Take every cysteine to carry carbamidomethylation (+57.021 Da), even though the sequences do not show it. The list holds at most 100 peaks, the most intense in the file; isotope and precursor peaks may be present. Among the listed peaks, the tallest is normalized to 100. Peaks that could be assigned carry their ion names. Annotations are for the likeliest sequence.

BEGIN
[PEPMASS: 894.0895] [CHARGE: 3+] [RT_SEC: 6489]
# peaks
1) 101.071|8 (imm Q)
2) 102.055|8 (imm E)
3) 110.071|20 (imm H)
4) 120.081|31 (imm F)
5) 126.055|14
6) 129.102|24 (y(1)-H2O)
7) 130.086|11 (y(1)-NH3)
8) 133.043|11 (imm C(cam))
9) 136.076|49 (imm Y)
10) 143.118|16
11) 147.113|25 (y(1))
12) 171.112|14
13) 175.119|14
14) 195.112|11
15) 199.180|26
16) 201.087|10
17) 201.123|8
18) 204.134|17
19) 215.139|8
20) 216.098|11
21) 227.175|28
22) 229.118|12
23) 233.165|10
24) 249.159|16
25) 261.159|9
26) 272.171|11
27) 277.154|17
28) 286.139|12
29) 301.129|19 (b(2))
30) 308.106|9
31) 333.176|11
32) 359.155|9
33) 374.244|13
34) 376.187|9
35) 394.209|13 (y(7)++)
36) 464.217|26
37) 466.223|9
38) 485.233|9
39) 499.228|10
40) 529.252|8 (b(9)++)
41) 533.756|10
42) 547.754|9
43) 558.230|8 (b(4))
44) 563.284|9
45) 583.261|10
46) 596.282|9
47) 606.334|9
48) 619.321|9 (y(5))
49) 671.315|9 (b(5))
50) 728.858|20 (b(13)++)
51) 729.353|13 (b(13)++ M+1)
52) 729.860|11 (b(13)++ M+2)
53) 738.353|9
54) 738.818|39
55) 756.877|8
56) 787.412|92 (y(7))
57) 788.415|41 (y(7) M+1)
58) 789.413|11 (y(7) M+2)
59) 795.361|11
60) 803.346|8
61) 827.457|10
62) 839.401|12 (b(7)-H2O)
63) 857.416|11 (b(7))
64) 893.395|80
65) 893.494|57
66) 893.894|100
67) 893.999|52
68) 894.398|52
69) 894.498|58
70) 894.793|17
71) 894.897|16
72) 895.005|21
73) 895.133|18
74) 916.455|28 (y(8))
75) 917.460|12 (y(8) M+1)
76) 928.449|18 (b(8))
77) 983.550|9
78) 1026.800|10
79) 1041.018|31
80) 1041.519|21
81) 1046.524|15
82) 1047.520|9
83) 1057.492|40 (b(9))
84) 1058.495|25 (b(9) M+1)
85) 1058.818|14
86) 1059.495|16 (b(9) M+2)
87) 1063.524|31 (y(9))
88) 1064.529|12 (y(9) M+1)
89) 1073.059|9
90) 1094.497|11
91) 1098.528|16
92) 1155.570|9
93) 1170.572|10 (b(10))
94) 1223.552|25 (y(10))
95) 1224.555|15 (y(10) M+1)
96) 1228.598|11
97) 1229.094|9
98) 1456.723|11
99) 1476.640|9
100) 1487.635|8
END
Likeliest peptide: YHEQLSVAEITNACFEPANQMVK selected as M+1
Est. probability: 0.90
Runners-up: none
Modified residues: only the fixed ones
Intensity explained: 37%
Neutral mass: 2679.247 Da (M+1 peak)
Stretches of unproven order: Y1-H2, E3-Q4, S6-V7, T11-A13, P17-A18, N19-V22

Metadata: Species sampled: Homo sapiens. Experimental condition: method: strong cation exchange fractionation; extract: strong cation exchange peptide fraction; fraction: SCX fraction X. The peptide ions were fragmented by HCD.